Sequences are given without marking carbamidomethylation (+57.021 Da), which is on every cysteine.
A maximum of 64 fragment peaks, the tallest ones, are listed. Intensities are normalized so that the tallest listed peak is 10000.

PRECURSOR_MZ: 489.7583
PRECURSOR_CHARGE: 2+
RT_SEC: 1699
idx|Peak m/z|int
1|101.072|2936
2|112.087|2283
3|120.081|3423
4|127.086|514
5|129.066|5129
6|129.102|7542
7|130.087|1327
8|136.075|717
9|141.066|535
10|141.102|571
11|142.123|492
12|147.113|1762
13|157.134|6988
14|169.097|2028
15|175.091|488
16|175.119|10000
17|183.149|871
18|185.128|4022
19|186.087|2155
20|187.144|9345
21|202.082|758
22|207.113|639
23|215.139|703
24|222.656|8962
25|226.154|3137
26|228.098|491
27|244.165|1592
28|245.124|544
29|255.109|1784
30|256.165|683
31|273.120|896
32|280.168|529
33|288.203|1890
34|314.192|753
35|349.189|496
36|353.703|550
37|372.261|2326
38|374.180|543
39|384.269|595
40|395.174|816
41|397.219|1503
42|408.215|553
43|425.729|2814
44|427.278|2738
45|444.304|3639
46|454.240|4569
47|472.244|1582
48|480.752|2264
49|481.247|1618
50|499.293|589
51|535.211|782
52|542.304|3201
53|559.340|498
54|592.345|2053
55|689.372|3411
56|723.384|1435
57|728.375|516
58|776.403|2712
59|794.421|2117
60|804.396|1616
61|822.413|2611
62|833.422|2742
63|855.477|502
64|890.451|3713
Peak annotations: 175.119: y1, 129.066: b2, 454.240: y8²⁺, 890.451: y8-NH3, 444.304: y3, 120.081: F immonium, 689.372: y5-NH3, 542.304: y4-NH3, 101.072: a2, 425.729: y7²⁺, 833.422: y7-NH3, 427.278: y3-NH3, 776.403: y6-NH3, 112.087: R-NH3 immonium, 480.752: parent-H2O²⁺, 186.087: b3, 255.109: b4-H2O, 481.247: parent-NH3²⁺, 804.396: b8, 397.219: y6²⁺, 273.120: b4, 535.211: b6, 202.082: internal GGS, 314.192: y2-NH3, 353.703: y5²⁺, 245.124: a4, 280.168: y4²⁺
First choice: AGGSFDLRR
Reliability: very strong, 99%
Next best: none close
Mods: none | Molecular formula: C41H67N15O13 | Precursor error: -2.3 ppm | Protein: Synaptogyrin-2 (SYNGR2, O43760) | Protein's organism: Homo sapiens | Residues the ladder does not order: L7-R8

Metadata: Source species: Homo sapiens. Sample conditions: run type: fraction series; material: kidney cortex biopsy, pooled; fraction: gel slice 20. Digestion of the proteins employed trypsin. The experiment used Q Exactive HF as its mass spectrometer.